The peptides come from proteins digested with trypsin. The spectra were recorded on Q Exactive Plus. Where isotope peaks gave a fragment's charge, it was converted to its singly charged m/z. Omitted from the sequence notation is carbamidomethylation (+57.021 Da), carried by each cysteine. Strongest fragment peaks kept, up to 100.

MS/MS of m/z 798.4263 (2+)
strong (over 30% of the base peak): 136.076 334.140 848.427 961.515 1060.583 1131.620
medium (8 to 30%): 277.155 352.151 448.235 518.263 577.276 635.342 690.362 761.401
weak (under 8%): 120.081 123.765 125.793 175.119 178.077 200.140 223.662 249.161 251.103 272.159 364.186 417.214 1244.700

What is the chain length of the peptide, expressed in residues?
Peptide length = 14 residues.

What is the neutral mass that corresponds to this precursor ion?
By the relation M = (m/z − 1.00728) × 2, M is 1594.838 Da.

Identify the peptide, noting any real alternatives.
1. TSYLAVLSAIECLR - high, 99%

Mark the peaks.
- Y immonium, 136.076
- y1, 175.119
- internal YL-CO, 249.161
- internal SY, 251.103
- internal LSA, 272.159
- internal YL, 277.155
- b3-H2O, 334.140
- b3, 352.151
- internal SYL, 364.186
- y3, 448.235
- b5-H2O, 518.263
- y4, 577.276
- b6, 635.342
- y5, 690.362
- y6, 761.401
- y7, 848.427
- y8, 961.515
- y9, 1060.583
- y10, 1131.620
- y11, 1244.700

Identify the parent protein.
L-aspartate dehydrogenase (nadX, A0A060HLV1), residues 255 to 268.

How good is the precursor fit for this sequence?
Calculated m/z: 798.4267; error: -0.5 ppm.

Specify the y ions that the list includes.
y1, y3, y4, y5, y6, y7, y8, y9, y10 and y11.

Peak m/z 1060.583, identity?
m/z 1060.583 corresponds to y9, i.e. the last 9 residues (VLSAIECLR), charge 1+.